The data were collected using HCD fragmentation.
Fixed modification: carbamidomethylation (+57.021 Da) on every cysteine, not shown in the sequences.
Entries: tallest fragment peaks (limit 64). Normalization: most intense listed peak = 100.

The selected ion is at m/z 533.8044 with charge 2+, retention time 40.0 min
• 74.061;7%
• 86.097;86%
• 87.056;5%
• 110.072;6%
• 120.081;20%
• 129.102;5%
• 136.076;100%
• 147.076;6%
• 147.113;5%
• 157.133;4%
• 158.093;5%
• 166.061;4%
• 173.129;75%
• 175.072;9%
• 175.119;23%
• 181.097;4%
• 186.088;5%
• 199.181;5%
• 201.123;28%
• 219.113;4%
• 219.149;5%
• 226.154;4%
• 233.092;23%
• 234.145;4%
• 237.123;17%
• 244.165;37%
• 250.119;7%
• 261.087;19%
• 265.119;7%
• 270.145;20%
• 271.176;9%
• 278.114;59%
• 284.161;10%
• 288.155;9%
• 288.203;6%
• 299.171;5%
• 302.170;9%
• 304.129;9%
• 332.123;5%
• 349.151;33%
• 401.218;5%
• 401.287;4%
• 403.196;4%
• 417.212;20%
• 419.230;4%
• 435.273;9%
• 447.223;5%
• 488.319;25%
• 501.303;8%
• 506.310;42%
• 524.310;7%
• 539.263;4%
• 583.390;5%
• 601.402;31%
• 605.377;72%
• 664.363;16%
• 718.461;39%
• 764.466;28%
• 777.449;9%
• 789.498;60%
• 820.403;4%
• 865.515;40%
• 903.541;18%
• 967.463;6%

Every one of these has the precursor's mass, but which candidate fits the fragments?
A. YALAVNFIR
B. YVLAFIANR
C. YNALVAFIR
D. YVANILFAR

Candidate C. b and y ions that find a matching peak: 5 for A, 2 for B, 10 for C and 3 for D.

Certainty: high
Peaks accounted for:
| m/z | ion |
|---|---|
| 86.097 | L/I immonium |
| 87.056 | N immonium |
| 120.081 | F immonium |
| 136.076 | Y immonium |
| 158.093 | y1-NH3 |
| 175.119 | y1 |
| 186.088 | internal NA |
| 219.113 | internal AF |
| 250.119 | a2 |
| 261.087 | b2-NH3 |
| 271.176 | y2-NH3 |
| 278.114 | b2 |
| 288.203 | y2 |
| 299.171 | internal NAL |
| 332.123 | b3-NH3 |
| 349.151 | b3 |
| 435.273 | y3 |
| 506.310 | y4 |
| 605.377 | y5 |
| 718.461 | y6 |
| 789.498 | y7 |
| 903.541 | y8 |